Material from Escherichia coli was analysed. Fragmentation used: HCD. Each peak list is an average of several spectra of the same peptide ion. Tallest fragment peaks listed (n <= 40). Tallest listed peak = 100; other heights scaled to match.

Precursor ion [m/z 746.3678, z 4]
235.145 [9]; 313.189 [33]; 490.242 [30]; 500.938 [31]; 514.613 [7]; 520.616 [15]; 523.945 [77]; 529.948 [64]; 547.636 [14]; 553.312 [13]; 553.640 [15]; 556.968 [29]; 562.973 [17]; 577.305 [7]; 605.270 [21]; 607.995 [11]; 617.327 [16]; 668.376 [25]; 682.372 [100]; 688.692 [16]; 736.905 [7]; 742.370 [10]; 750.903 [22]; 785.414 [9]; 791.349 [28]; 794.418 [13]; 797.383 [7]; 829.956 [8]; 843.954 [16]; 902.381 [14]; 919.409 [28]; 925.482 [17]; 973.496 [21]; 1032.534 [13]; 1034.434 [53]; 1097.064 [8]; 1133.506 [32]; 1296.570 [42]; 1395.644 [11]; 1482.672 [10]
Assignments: y3 = 490.24, y4 = 605.27, y5 = 791.35, y6 = 919.41, y7 = 1034.43, y8 = 1133.51, y9 = 1296.57, y10 = 1395.64, y11 = 1482.67, b5 = 553.31, b7 = 797.38, b10^2 = 577.31, b13^2 = 750.90, b13^3 = 500.94, b14^2 = 794.42, b14^3 = 529.95, b15^2 = 843.95, b15^3 = 562.97, b16^2 = 925.48, b16^3 = 617.33, b18^2 = 1032.53, b18^3 = 688.69, y6-NH3 = 902.38, b14-H2O^2 = 785.41
Rank 1: ALRPDEDRLSPLHSVYVDQWDWER (0.99)
Molecular formula: C133H196N38O41
Share of listed intensity explained: 58%